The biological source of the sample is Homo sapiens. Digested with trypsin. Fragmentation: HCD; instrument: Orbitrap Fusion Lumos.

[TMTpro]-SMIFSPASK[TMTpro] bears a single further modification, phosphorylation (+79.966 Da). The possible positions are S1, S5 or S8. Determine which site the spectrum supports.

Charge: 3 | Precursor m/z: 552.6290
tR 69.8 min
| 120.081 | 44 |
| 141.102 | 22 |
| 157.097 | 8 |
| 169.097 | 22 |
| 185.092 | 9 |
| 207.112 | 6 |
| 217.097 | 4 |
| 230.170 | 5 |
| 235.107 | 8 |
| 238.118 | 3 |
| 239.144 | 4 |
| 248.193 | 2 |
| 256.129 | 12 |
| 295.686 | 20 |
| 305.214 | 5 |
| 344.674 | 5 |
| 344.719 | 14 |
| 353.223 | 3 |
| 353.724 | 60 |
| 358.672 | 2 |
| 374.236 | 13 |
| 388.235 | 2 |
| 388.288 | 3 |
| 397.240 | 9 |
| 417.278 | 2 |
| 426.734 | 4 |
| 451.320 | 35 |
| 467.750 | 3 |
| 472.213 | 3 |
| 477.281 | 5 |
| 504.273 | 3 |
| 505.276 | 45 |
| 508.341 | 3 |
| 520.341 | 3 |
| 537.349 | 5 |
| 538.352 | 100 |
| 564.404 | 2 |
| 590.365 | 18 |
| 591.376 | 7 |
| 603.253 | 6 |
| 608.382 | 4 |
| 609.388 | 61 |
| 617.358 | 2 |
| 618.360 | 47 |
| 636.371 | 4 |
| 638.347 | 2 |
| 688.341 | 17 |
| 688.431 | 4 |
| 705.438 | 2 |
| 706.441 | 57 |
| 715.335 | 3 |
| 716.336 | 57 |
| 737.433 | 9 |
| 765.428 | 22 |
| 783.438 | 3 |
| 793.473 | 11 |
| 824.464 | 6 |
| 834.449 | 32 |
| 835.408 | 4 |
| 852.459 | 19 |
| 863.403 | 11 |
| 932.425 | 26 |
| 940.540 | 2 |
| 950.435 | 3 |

S1, not S5, is consistent with b3 at 716.336, y5 at 793.473 and b4 at 863.403. The evidence from y4^2+ at 353.724, y2 at 538.352 and y3 at 609.388 fits S1 and not S8. The modification sits at S1, so the peptide is [TMTpro]-S[Phospho]MIFSPASK[TMTpro].

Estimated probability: 0.99
Fragment matches: 120.081 [F immonium]; 141.102 [int(PA-CO)]; 157.097 [int(SP-CO)]; 169.097 [int(PA)]; 185.092 [int(SP)]; 207.112 [int(FS-CO)]; 217.097 [int(FS-H2O)]; 235.107 [int(FS)]; 238.118 [int(SPA-H2O)]; 256.129 [int(SPA)]; 305.214 [intact tag]; 344.719 [y4-H2O^2+]; 353.724 [y4^2+]; 388.235 [y5-H2O^2+]; 397.240 [y5^2+]; 451.320 [y1]; 472.213 [b1]; 505.276 [b2-H3PO4]; 520.341 [y2-H2O]; 538.352 [y2]; 591.376 [y3-H2O]; 603.253 [b2]; 609.388 [y3]; 618.360 [b3-H3PO4]; 688.341 [a3]; 688.431 [y4-H2O]; 706.441 [y4]; 716.336 [b3]; 765.428 [b4-H3PO4]; 793.473 [y5]; 835.408 [a4]; 852.459 [b5-H3PO4]; 863.403 [b4]; 932.425 [b5-H2O]; 940.540 [y6]; 950.435 [b5]